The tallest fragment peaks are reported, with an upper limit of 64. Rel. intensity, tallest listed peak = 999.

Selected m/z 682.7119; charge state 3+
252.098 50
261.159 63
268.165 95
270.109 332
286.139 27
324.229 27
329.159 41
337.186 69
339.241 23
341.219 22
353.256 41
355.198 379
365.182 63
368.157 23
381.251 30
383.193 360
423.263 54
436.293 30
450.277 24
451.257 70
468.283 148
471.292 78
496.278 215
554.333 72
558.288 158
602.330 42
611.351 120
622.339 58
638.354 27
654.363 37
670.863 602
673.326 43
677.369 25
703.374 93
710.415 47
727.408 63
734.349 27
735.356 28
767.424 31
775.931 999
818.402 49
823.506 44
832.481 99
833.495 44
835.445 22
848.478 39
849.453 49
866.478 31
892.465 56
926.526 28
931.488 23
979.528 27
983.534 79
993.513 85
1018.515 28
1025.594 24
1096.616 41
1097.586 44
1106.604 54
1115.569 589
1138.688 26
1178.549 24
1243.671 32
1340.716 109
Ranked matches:
1) DGPLIPLPKPSIDTGAGLER: 99%
Molecular formula: C91H152N24O29
Precursor error: -0.9 ppm
Explained intensity: 74%
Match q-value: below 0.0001
From protein: Alanine--tRNA ligase (alaS, Q1D084)
Protein's organism: Myxococcus xanthus
Neutral mass: 2045.114 Da
Ions assigned:
775.931  y_15 2+
670.863  y_13 2+
1115.569  y_11
355.198  a_4
383.193  b_4
270.109  b_3
496.278  b_5
558.288  y_11 2+
468.283  a_5
1340.716  y_13
832.481  y_16 2+
268.165  int. GPL
703.374  y_7
365.182  b_4-H2O
727.408  y_14 2+
622.339  y_12 2+
252.098  b_3-H2O
818.402  y_8
602.330  y_6
1243.671  y_12
767.424  y_15-NH3 2+
381.251  int. GPLI
436.293  int. PLPK
1018.515  y_10
638.354  int. PKPSID
324.229  int. PLI
339.241  int. LPK
931.488  y_9

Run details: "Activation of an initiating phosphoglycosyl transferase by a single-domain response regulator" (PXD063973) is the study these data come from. organism=Myxococcus xanthus DK 1622. The proteins were cleaved with trypsin. Mass spectrometer: Orbitrap Exploris 480. Fragmentation method: HCD.